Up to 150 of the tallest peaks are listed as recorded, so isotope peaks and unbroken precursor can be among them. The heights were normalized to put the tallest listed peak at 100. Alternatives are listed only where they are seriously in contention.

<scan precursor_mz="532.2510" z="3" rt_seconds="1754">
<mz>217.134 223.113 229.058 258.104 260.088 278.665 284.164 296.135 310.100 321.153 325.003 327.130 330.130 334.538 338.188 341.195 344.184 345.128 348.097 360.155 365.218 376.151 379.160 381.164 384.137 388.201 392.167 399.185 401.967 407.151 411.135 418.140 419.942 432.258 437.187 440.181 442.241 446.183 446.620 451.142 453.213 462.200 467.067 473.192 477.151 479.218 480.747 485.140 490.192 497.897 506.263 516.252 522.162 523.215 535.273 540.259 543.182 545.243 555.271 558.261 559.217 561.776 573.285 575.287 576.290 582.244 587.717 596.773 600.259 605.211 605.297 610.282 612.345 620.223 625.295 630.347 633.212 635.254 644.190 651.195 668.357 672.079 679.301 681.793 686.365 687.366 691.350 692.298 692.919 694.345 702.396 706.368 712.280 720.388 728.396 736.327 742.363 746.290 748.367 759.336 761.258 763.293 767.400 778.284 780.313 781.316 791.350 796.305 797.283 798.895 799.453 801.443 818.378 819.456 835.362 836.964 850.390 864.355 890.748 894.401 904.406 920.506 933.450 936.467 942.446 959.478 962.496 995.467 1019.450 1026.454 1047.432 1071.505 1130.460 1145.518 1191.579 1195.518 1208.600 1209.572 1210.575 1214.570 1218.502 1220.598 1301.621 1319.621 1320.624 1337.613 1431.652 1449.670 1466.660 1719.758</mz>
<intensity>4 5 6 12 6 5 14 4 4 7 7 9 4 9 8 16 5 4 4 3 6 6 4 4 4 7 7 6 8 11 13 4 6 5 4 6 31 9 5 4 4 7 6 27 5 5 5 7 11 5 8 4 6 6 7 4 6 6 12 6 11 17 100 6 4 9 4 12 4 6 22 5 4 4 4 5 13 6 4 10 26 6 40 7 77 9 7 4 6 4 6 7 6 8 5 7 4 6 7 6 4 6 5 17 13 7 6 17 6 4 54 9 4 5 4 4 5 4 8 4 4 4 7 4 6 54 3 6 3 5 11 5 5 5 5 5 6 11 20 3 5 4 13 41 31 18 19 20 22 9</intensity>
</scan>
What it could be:
* GAEQSYC[Carbamidomethyl]ILMTGHK (99%)
Formula: C67H107N19O22S2
Explained intensity: 46%
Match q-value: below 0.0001
From protein: ATP-dependent DNA helicase RecG (SAMN05444388_11047, A0A1M5SLI4)
Organism: Flavobacterium johnsoniae
Order not fixed by the main ion series: G1-A2, G12-K14
Peak identities: 573.285 [y5], 686.365 [y6], 799.453 [y7], 959.478 [y8], 1319.621 [y11-18], 442.241 [y4], 1320.624 [y11-18 M+1], 473.192 [b5], 668.357 [y6-18], 1466.660 [y12], 605.297 [y10^2], 1449.670 [y12-17], 1337.613 [y11], 796.305 [b7], 561.776 [y9^2], 778.284 [b7-18], 341.195 [y3], 411.135 [SYC[Carbamidomethyl] internal], 596.773 [y10-17^2], 555.271 [y5-18], 258.104 [b3], 1209.572 [y10], 687.366 [y6 M+1], 942.446 [y8-17], 1191.579 [y10-18], 379.160 [QSY internal], 437.187 [YC[Carbamidomethyl]I internal], 296.135 [TGH internal]

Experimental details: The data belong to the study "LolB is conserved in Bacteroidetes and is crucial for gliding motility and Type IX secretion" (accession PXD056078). The sample was taken from Flavobacterium johnsoniae. Digest: trypsin. Which instrument? timsTOF Pro.